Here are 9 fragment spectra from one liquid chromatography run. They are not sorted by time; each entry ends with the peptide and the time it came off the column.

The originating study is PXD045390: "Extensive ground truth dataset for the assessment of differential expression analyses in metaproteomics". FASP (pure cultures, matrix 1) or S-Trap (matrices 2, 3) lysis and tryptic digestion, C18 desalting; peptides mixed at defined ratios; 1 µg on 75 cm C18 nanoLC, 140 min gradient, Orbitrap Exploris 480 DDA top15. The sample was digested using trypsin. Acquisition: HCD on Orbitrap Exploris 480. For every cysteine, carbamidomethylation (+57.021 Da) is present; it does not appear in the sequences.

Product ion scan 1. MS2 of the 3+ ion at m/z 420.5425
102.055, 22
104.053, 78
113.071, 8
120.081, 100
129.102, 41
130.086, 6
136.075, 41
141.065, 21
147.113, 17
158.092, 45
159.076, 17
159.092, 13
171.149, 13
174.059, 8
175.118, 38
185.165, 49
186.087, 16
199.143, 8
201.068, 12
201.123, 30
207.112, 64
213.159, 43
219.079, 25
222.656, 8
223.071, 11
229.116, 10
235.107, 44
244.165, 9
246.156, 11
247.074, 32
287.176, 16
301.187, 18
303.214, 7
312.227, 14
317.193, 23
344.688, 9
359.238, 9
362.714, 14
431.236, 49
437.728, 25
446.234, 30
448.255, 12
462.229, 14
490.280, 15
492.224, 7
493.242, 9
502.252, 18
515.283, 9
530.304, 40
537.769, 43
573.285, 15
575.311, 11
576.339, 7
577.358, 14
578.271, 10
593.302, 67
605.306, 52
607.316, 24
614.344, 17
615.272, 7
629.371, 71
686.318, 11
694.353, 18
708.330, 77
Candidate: NAAEWDELRR
Confidence: firm
Next best: -
Annotation: 102.055 imm E, 158.092 a2, 159.092 imm W, 175.118 y1, 186.087 b2, 222.656 y3^2+, 287.176 y4^2+, 344.688 y5^2+, 437.728 y6^2+, 493.242 y7-H2O^2+, 502.252 y7^2+, 537.769 y8^2+, 573.285 y9^2+
Probable co-eluting peptide: MDFEAAR, charge 2, m/z 420.19; its peaks: 246.156 y2, 247.074 b2, 317.193 y3, 446.234 y4, 593.302 y5, 708.330 y6
Eluted at 53.3 min

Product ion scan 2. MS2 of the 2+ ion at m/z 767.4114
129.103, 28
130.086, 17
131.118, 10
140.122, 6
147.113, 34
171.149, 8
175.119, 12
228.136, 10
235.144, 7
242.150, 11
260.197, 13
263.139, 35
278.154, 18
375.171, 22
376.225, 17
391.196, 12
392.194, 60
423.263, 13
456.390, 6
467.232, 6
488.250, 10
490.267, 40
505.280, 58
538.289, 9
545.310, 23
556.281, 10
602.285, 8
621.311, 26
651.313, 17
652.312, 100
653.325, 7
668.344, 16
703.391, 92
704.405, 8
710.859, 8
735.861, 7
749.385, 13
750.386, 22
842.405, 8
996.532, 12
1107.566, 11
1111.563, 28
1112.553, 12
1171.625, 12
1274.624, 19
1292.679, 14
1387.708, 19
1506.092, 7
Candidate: LQNAGIRQDDYIK
Confidence: good
Next best: -
Annotation: 129.103 y1-H2O, 130.086 y1-NH3, 147.113 y1, 242.150 b2, 260.197 y2, 391.196 y6^2+, 423.263 y3, 467.232 b5-NH3, 538.289 y4, 556.281 b10^2+, 653.325 y5, 710.859 y12^2+, 996.532 b9, 1107.566 y9, 1111.563 b10, 1274.624 b11, 1292.679 y11, 1387.708 b12
Eluted at 51.2 min

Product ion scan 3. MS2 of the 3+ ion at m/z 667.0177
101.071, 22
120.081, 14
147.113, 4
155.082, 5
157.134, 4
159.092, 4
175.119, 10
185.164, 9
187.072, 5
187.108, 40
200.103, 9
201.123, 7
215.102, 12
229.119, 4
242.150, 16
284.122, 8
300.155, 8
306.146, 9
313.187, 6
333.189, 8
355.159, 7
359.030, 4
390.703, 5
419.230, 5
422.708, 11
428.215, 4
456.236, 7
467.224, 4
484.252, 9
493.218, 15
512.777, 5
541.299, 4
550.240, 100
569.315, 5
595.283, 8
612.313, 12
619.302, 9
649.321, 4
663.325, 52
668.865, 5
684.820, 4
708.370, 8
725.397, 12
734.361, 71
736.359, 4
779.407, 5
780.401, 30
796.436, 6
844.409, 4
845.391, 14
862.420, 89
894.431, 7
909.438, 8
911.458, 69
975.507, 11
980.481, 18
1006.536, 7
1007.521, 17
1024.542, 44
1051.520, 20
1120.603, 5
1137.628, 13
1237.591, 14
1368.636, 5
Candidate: LGANQQLADLIQALGCGTR
Confidence: firm
Next best: -
Annotation: 101.071 imm Q, 175.119 y1, 187.072 int(AD), 200.103 int(QA), 201.123 int(DL-CO), 229.119 int(DL), 242.150 b3, 300.155 int(LAD), 313.187 int(QLA), 333.189 y3, 422.708 y8-H2O^2+, 428.215 int(QLAD), 467.224 b5-NH3, 484.252 b5, 493.218 y4, 550.240 y5, 595.283 b6-NH3, 612.313 b6, 663.325 y6, 708.370 b7-NH3, 725.397 b7, 734.361 y7, 779.407 b8-NH3, 796.436 b8, 844.409 y8-H2O, 845.391 y8-NH3, 862.420 y8, 894.431 b9-NH3, 911.458 b9, 975.507 y9, 1006.536 b10-H2O, 1007.521 b10-NH3, 1024.542 b10, 1120.603 b11-NH3, 1137.628 b11
Probable co-eluting peptide: DVSAFLMWAAEPHLEER, charge 3, m/z 667.65; its peaks: 215.102 b2, 780.401 y6, 909.438 y7, 980.481 y8, 1051.520 y9, 1237.591 y10, 1368.636 y11
Eluted at 121.4 min

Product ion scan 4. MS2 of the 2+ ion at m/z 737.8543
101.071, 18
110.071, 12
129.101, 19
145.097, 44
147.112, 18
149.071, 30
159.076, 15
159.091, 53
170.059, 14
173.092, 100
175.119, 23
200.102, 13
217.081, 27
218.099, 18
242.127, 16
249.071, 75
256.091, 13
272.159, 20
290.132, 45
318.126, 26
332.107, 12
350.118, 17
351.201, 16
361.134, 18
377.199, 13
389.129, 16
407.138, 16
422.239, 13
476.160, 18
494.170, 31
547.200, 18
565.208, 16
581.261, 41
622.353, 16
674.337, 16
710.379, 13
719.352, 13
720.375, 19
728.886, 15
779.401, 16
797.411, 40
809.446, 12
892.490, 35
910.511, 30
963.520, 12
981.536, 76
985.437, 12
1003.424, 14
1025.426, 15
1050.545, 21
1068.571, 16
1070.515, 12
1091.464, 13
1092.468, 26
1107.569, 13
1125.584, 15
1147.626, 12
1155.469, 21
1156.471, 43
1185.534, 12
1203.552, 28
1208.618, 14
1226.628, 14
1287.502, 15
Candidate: TAVSLSHTIASGTDD
Confidence: firm
Next best: -
Annotation: 110.071 imm H, 145.097 a2, 159.076 int(AS), 173.092 b2, 217.081 int(TD), 249.071 y2, 272.159 b3, 332.107 y3-H2O, 350.118 y3, 361.134 int(SGTD), 389.129 y4-H2O, 407.138 y4, 476.160 y5-H2O, 494.170 y5, 547.200 y6-H2O, 565.208 y6, 779.401 b8-H2O, 797.411 b8, 892.490 b9-H2O, 910.511 b9, 963.520 b10-H2O, 981.536 b10, 1003.424 y10, 1050.545 b11-H2O, 1068.571 b11, 1107.569 b12-H2O, 1125.584 b12, 1185.534 y12-H2O, 1203.552 y12, 1208.618 b13-H2O, 1226.628 b13
Eluted at 64.6 min

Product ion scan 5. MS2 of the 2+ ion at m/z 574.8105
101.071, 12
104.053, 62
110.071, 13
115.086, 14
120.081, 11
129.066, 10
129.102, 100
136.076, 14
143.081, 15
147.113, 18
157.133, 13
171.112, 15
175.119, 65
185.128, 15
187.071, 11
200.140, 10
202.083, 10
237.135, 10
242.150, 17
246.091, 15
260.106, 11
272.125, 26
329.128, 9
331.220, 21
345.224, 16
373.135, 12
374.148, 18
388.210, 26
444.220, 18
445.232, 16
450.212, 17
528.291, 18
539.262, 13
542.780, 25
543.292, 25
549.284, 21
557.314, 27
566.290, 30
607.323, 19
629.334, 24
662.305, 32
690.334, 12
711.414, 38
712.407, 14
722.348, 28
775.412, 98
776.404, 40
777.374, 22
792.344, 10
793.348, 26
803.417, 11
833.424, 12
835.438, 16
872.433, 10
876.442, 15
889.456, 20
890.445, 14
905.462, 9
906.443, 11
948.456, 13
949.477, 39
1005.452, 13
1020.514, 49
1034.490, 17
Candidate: KANLDLMSTR
Confidence: firm
Next best: -
Annotation: 104.053 imm M, 175.119 y1, 200.140 b2, 566.290 precursor-NH3^2+, 607.323 y5, 722.348 y6, 835.438 y7, 949.477 y8, 1020.514 y9
Probable co-eluting peptide: NSDGNLVAM[+15.9949]GR, charge 2, m/z 575.27; its peaks: 202.083 b2, 450.212 y4, 549.284 y5, 776.404 y7, 833.424 y8, 948.456 y9
Eluted at 50.0 min

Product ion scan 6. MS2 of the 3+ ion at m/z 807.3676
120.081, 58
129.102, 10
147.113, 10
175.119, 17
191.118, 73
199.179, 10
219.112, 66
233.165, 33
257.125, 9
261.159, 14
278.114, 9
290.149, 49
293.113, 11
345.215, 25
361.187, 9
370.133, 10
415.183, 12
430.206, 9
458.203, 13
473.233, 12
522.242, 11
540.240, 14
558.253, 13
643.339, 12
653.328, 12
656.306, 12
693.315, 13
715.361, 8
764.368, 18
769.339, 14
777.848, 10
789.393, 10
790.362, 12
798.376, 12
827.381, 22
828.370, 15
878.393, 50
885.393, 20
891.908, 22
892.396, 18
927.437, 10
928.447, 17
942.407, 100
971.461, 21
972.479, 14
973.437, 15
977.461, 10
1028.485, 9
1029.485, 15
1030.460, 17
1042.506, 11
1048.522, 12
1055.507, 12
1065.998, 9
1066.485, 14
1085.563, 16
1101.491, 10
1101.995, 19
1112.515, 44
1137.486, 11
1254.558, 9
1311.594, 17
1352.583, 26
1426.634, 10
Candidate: AFAANYEVQDGPDASGEM[+15.9949]FTRK
Confidence: firm
Next best: -
Annotation: 120.081 imm F, 129.102 y1-H2O, 147.113 y1, 191.118 a2, 219.112 b2, 257.125 int(AAN), 290.149 b3, 361.187 b4, 458.203 b5-NH3, 656.306 y12^2+, 769.339 y14-NH3^2+, 777.848 y14^2+, 827.381 y15^2+, 891.908 y16^2+, 971.461 y8, 973.437 y17^2+, 1030.460 y18^2+, 1042.506 y9, 1101.491 y20^2+, 1101.995 y20^2+ iso1, 1137.486 b21^2+, 1254.558 y11, 1311.594 y12, 1426.634 y13
Eluted at 72.8 min

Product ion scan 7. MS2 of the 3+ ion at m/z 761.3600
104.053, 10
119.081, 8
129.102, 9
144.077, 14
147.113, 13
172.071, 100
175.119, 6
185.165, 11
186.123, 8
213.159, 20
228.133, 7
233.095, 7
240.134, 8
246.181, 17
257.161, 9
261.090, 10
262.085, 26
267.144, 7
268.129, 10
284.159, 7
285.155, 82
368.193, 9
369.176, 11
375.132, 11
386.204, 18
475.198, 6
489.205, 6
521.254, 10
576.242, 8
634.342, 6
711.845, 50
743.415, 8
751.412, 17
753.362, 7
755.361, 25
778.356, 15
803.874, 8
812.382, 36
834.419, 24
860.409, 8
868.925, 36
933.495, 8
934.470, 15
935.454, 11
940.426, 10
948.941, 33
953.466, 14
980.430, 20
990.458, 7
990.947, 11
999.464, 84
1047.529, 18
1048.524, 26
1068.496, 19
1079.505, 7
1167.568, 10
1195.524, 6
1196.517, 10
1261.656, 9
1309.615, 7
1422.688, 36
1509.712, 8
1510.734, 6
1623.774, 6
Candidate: NGITCLNSPGTVDSDYRGEVK
Confidence: firm
Next best: -
Annotation: 129.102 y1-H2O, 144.077 a2, 147.113 y1, 172.071 b2, 228.133 int(LN), 246.181 y2, 257.161 a3, 262.085 int(TC), 267.144 b3-H2O, 268.129 b3-NH3, 285.155 b3, 368.193 b4-H2O, 369.176 b4-NH3, 386.204 b4, 475.198 int(CLNS), 711.845 y13^2+, 751.412 y6, 755.361 y14^2+, 803.874 y15-NH3^2+, 812.382 y15^2+, 868.925 y16^2+, 935.454 y8-H2O, 940.426 b9-NH3, 948.941 y17^2+, 953.466 y8, 990.458 y18-H2O^2+, 990.947 y18-NH3^2+, 999.464 y18^2+, 1068.496 y9, 1167.568 y10, 1422.688 y13, 1509.712 y14, 1623.774 y15
Probable co-eluting peptide: MENVNVAEIGSTEK, charge 2, m/z 760.87; its peaks: 261.090 b2, 375.132 b3, 521.254 y5, 634.342 y6, 834.419 y8, 1047.529 y10
Eluted at 68.0 min

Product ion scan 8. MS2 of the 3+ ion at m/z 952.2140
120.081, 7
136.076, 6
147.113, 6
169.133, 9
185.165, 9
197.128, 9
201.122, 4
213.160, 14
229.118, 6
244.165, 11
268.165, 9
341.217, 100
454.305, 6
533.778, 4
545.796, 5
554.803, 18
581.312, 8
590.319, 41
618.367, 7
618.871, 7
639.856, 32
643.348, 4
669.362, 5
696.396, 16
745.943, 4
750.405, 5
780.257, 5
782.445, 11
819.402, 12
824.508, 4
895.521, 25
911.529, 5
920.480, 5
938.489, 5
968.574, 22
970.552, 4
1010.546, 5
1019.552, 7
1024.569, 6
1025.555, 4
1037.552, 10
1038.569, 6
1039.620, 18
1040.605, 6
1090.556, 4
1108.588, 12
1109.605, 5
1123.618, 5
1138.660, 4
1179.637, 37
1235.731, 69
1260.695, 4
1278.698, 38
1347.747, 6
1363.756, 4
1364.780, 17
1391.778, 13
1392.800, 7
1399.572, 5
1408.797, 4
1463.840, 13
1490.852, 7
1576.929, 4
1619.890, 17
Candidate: IVTLHDASTVAAVIVEPVAGSTGVLIPPK
Confidence: firm
Next best: -
Annotation: 147.113 y1, 169.133 int(PV-CO), 185.165 a2, 197.128 int(PV), 201.122 int(VT), 213.160 b2, 229.118 int(VE), 244.165 y2, 268.165 int(PVA), 341.217 y3, 454.305 y4, 545.796 b11-H2O^2+, 554.803 b11^2+, 581.312 b12-H2O^2+, 590.319 b12^2+, 618.367 y13^2+, 618.871 y13^2+ iso1, 639.856 b13^2+, 696.396 b14^2+, 745.943 b15^2+, 750.405 b7, 920.480 b9-H2O, 938.489 b9, 968.574 y10, 1019.552 b10-H2O, 1037.552 b10, 1039.620 y11, 1108.588 b11, 1179.637 b12, 1235.731 y13, 1260.695 b13-H2O, 1278.698 b13, 1347.747 y14-NH3, 1364.780 y14, 1391.778 b14, 1463.840 y15, 1490.852 b15, 1576.929 y16, 1619.890 b16
Eluted at 120.9 min

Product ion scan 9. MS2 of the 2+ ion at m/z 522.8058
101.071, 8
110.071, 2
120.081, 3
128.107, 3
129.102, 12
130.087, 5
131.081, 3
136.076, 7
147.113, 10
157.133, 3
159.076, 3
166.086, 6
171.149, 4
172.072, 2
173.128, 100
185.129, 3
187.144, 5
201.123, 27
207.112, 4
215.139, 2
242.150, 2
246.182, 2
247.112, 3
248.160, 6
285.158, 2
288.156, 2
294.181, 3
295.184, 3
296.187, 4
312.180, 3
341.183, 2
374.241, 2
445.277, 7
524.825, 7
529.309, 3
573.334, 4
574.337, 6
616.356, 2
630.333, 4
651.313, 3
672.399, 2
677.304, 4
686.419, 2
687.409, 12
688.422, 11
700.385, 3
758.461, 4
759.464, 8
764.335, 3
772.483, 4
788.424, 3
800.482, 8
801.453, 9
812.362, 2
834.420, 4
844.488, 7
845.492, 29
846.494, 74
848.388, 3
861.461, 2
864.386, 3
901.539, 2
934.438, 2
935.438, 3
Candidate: TVSALQAQVK
Confidence: firm
Next best: -
Annotation: 101.071 imm Q, 129.102 y1-H2O, 130.087 y1-NH3, 147.113 y1, 173.128 a2, 201.123 b2, 246.182 y2, 288.156 b3, 341.183 b4-H2O, 374.241 y3, 445.277 y4, 573.334 y5, 686.419 y6, 844.488 y8
Eluted at 49.7 min